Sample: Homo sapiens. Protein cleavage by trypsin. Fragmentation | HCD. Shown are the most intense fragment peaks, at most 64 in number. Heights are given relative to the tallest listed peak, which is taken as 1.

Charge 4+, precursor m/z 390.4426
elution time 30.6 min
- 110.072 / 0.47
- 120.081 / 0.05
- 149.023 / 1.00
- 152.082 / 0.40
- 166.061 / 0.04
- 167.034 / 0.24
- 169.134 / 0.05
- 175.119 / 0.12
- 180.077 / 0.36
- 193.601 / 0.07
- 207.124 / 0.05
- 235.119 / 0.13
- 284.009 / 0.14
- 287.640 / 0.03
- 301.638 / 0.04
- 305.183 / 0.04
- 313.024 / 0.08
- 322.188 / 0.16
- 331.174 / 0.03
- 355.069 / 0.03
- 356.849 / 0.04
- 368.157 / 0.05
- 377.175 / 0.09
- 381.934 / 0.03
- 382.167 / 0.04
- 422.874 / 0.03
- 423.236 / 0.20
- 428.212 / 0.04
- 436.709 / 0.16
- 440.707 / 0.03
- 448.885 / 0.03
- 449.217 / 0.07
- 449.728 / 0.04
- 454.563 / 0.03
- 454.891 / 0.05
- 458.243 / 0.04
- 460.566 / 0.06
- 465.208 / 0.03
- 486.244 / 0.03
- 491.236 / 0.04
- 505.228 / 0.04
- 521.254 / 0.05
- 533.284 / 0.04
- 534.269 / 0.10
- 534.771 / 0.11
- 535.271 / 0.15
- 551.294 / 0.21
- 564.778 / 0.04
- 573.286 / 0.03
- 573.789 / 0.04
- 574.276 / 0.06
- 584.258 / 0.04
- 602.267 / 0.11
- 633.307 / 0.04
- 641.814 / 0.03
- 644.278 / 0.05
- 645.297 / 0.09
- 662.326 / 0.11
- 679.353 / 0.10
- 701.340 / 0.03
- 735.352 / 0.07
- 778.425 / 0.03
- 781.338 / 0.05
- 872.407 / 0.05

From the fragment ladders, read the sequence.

The precursor ion (m/z 390.4426, charge 4+) has a neutral mass of 1557.741 Da.

We read the y series from the C-terminus, starting from water plus a proton (19.018):
y1 175.119: +156.101 = R
y2 322.188: +147.069 = F
y3 423.236: +101.048 = T
y4 551.294: +128.058 = Q
y5 679.353: +128.059 = Q
y6 778.425: +99.072 = V
The whole peptide (MH+) lies 780.32 above the last y ion, matching residues not identified by this step

Take a proton (1.007) as the start and read the b series from the N-terminus:
b1 180.077: +179.070 = H with the terminal +42.01
b ion 644.278: +464.201 = residues not identified by this step
b ion 781.338: +137.060 = H

These singly charged ions give only part of the sequence: [Acetyl]-H<464.201>HVQQTFR.

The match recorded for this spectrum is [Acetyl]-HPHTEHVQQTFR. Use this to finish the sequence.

- PHTE: calculated 464.202, observed 464.201
Peptide mass: 1557.744 Da (calculated).

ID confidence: confident, 99%
Peak assignments: {"immonium H": 110.072, "immonium F": 120.081, "a1": 152.082, "y1": 175.119, "b1": 180.077, "internal PH-CO": 207.124, "internal PH": 235.119, "y2": 322.188, "y5-H2O++": 331.174, "internal HTE": 368.157, "b6-H2O++": 382.167, "y3": 423.236, "y10+++": 428.212, "b7++": 440.707, "y7-NH3++": 449.728, "y7++": 458.243, "y11+++": 460.566, "internal PHTE": 465.208, "y4-H2O": 533.284, "y4-NH3": 534.269, "y4": 551.294, "y9-NH3++": 564.778, "y9++": 573.286, "y9++ isotope": 573.789, "internal PHTEH": 602.267, "y10-NH3++": 633.307, "y10++": 641.814, "b5": 644.278, "y5-NH3": 662.326, "y5": 679.353, "internal PHTEHV": 701.340, "y6": 778.425, "b6": 781.338}
Looks chimeric with: VPVHDVTDASK [z=3] - y3 305.183, y5 521.254, y7 735.352, y8 872.407